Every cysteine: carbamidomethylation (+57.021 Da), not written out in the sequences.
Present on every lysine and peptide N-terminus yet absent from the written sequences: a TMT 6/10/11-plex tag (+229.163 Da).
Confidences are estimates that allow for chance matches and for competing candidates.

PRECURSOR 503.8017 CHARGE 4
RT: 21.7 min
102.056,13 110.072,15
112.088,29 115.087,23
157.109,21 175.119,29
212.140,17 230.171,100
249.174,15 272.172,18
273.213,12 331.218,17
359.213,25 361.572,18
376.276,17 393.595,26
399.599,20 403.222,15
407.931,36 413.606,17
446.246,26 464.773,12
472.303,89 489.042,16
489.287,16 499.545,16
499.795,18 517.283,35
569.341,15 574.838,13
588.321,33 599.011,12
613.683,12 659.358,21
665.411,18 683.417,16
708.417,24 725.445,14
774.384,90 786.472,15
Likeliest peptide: ESAAADKRPTVRPR (99%)
Modifications: only the fixed ones
Calculated mass: 2011.1693 Da
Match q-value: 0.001
From protein: NADH dehydrogenase [ubiquinone] iron-sulfur protein 3, mitochondrial (Ndufs3, Q9DCT2)
Position in protein: 36-49
Taxon: Mus musculus
Precursor neutral mass: 2011.178 Da
Order not fixed by the main ion series: K7-R8, P9-R12
Peak labels:
102.056,13 [Imm-E] 110.072,15 [?]
112.088,29 [Imm-R-17] 115.087,23 [?]
157.109,21 [y(1)-18] 175.119,29 [y(1)]
212.140,17 [?] 230.171,100 [tag ion]
249.174,15 [?] 272.172,18 [y(2)]
273.213,12 [?] 331.218,17 [a(1)]
359.213,25 [b(1)] 361.572,18 [?]
376.276,17 [?] 393.595,26 [?]
399.599,20 [?] 403.222,15 [?]
407.931,36 [?] 413.606,17 [y(8)^3]
446.246,26 [b(2)] 464.773,12 [?]
472.303,89 [?] 489.042,16 [?]
489.287,16 [a(3)] 499.545,16 [parent-17^4]
499.795,18 [parent-17^4 isotope] 517.283,35 [b(3)]
569.341,15 [?] 574.838,13 [?]
588.321,33 [b(4)] 599.011,12 [?]
613.683,12 [?] 659.358,21 [b(5)]
665.411,18 [?] 683.417,16 [?]
708.417,24 [y(6)-17] 725.445,14 [y(6)]
774.384,90 [b(6)] 786.472,15 [?]

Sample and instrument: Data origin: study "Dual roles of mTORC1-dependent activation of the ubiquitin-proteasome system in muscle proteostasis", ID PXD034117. The sample was obtained from Mus musculus. Sample details: material: skeletal muscle. Proteolysis was carried out with trypsin. Instrument of acquisition: Q Exactive HF.